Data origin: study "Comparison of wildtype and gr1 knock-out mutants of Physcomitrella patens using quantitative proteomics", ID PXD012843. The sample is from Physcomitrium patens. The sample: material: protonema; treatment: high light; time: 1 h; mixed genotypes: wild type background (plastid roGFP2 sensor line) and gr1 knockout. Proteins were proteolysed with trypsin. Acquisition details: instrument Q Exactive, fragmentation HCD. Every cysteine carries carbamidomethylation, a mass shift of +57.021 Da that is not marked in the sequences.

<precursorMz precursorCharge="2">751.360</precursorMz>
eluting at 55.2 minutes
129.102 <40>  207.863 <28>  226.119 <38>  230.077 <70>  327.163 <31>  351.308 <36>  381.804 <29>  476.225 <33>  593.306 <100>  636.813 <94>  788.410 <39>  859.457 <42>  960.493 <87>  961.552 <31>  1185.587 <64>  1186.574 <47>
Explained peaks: 788.410 (y6), 859.457 (y7 +A), 960.493 (y8 +T), 1185.587 (y10 +PQ), 593.306 (y10^2), 636.813 (y11^2 +S), 230.077 (b2 +ND), 129.102 (y1-18), 226.119 (internal-PQ)
Putative IDs: {"NDSPQTASRPWDK": "90%"}
Modified residues: none
Formula: C63H96N20O23
Bonds covered: 5 of 12
Neutral mass: 1500.705 Da
Order not shown by the fragments: N1-D2, P4-Q5, S8-K13